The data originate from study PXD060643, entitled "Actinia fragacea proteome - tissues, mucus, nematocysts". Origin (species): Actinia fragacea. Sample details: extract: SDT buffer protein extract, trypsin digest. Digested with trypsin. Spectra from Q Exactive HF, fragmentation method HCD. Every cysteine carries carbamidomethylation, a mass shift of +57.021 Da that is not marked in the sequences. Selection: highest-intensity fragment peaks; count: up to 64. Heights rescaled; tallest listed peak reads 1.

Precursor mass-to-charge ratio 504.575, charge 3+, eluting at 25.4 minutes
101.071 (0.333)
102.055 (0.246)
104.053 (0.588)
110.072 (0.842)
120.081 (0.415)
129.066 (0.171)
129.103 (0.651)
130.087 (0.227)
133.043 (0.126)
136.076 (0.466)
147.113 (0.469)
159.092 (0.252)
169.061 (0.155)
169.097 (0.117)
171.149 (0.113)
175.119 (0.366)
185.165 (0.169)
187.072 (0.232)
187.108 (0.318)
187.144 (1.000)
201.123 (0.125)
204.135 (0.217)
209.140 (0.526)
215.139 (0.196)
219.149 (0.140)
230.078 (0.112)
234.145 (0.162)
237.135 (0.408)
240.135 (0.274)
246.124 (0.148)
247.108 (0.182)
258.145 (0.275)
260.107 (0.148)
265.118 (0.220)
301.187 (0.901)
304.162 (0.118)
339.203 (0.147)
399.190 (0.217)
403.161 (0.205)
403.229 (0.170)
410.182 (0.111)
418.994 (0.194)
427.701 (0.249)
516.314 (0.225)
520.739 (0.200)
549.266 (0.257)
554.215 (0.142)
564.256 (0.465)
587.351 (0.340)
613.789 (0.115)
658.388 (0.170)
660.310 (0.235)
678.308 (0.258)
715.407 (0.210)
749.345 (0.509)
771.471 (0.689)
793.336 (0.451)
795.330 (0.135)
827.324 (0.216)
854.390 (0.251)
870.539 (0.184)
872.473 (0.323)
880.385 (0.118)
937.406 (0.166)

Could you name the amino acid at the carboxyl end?
The residue is lysine (K).

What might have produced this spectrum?
* EGVVSWGHGCAAPGK, 0.99

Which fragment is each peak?
102.055 -> a1, 110.072 -> immonium H, 129.103 -> y1-18, 130.087 -> y1-17, 133.043 -> immonium C(cam), 147.113 -> y1, 159.092 -> immonium W, 169.061 -> b2-18, 187.072 -> b2, 187.108 -> y2-17, 204.135 -> y2, 240.135 -> AAP internal, 258.145 -> a3, 301.187 -> y3, 399.190 -> y8^2+, 427.701 -> y9^2+, 520.739 -> y10^2+, 564.256 -> y11^2+, 613.789 -> y12^2+, 660.310 -> y7, 854.390 -> y9

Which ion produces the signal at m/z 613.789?
Identity of m/z 613.789: y12^2+ - the last 12 residues (VSWGHGCAAPGK), charge 2+.